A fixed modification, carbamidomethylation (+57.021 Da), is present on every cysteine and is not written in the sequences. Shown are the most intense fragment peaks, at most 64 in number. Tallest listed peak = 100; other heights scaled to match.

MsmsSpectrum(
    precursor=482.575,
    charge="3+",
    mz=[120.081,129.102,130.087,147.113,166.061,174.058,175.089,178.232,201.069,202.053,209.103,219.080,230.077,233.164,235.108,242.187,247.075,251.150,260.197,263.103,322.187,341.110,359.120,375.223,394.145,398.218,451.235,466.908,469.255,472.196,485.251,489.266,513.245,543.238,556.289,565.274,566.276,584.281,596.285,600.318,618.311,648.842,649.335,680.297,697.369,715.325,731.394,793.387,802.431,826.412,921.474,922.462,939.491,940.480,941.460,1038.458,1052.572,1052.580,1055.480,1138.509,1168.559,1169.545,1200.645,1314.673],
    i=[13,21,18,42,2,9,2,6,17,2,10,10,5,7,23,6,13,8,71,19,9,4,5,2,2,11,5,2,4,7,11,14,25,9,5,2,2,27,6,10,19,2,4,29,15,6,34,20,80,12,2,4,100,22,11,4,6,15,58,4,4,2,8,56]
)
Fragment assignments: 147.11 is y(1); 260.20 is y(2); 375.22 is y(3); 489.27 is y(4); 618.31 is y(5); 731.39 is y(6); 802.43 is y(7); 939.49 is y(8); 1052.57 is y(9); 1314.67 is y(11); 247.08 is b(2); 394.15 is b(3); 715.33 is b(6); 129.10 is y(1)-H2O; 130.09 is y(1)-NH3; 242.19 is y(2)-H2O; 921.47 is y(8)-H2O; 922.46 is y(8)-NH3; 219.08 is a(2); 209.10 is int HA; 230.08 is int ND; 235.11 is int DF-CO; 251.15 is int LH; 263.10 is int DF; 322.19 is int LHA; 341.11 is int END-H2O; 359.12 is int END; 398.22 is int FLH; 469.26 is int FLHA; 513.25 is int DFLH; 120.08 is immonium F
Interpretation: MDFLHALENDIK
Confidence in the match: 99%
PTMs: none | Formula: C64H100N16O20S | Monoisotopic mass: 1444.7021 Da | Matched intensity: 66% | Bonds covered: 11 of 11 | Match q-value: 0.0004 | Protein match: Vesicle-fusing ATPase (LOC113502529, A0A7E5WHV4) | Residues: 478-489 | Protein's organism: Trichoplusia ni

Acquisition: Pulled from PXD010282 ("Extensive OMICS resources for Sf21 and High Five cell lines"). Organisms in this study: Spodoptera frugiperda and Trichoplusia ni. Recorded for this sample: strain: High Five; material: cells; extract: tryptic peptides, high pH reversed-phase prefractionated; method: MaxQuant Andromeda peak list, HCD FTMS. Digestion: trypsin. The peak lists were processed by MaxQuant, which moves fragments of known charge to their 1+ m/z.